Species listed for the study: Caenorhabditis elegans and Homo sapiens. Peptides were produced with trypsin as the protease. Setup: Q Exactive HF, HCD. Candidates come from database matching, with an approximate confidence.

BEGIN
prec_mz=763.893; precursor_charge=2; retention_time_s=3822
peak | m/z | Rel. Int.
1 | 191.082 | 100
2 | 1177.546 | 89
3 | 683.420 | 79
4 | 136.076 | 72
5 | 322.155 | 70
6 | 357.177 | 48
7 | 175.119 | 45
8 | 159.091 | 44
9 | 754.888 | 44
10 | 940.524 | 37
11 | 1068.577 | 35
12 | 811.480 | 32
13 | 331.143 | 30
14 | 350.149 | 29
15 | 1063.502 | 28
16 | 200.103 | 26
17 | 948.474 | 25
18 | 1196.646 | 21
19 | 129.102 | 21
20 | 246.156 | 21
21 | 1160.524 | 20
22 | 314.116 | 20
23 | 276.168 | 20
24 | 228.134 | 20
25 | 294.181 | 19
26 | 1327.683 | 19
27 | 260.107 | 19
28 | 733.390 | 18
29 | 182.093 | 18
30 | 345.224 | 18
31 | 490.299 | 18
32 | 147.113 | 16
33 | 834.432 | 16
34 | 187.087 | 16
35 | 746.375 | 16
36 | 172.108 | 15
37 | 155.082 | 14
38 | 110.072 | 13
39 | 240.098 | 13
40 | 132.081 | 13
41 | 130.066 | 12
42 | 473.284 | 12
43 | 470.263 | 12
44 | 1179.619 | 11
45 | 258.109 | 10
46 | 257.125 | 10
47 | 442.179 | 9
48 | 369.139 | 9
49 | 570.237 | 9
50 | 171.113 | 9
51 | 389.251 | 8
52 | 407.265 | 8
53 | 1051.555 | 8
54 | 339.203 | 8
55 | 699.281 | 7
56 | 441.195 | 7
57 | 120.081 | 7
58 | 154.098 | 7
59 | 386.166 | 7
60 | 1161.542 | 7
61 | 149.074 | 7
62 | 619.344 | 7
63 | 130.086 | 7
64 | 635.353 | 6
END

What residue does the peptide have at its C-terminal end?
R = arginine.

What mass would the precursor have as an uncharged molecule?
1525.771 Da. Working: subtract the proton mass 1.00728 from the m/z, then multiply by 2.

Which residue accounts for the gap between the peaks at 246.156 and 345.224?
Gap of 99.068 observed, consistent with residue mass 99.068 for valine (V).

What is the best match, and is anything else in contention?
#1 QAMQQEQPLQVAR (99%)

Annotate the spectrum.
172.108 (a2+), 175.119 (y1+), 182.093 (b2-H2O+), 200.103 (b2+), 246.156 (y2+), 314.116 (b3-NH3+), 331.143 (b3+), 339.203 (internal-QPL), 345.224 (y3+), 386.166 (internal-QQE), 441.195 (b4-H2O+), 442.179 (b4-NH3+), 473.284 (y4+), 570.237 (b5-NH3+), 683.420 (y6+), 699.281 (b6-NH3+), 754.888 (precursor-H2O++), 811.480 (y7+), 940.524 (y8+), 1051.555 (y9-NH3+), 1068.577 (y9+), 1179.619 (y10-NH3+), 1196.646 (y10+), 1327.683 (y11+)
Probable second peptide in the scan: YWNDNTNETITR, charge 2, m/z 763.85; its peaks: 276.168 (y2+), 350.149 (b2+), 389.251 (y3+), 490.299 (y4+), 619.344 (y5+), 733.390 (y6+), 834.432 (y7+), 948.474 (y8+), 1063.502 (y9+), 1177.546 (y10+)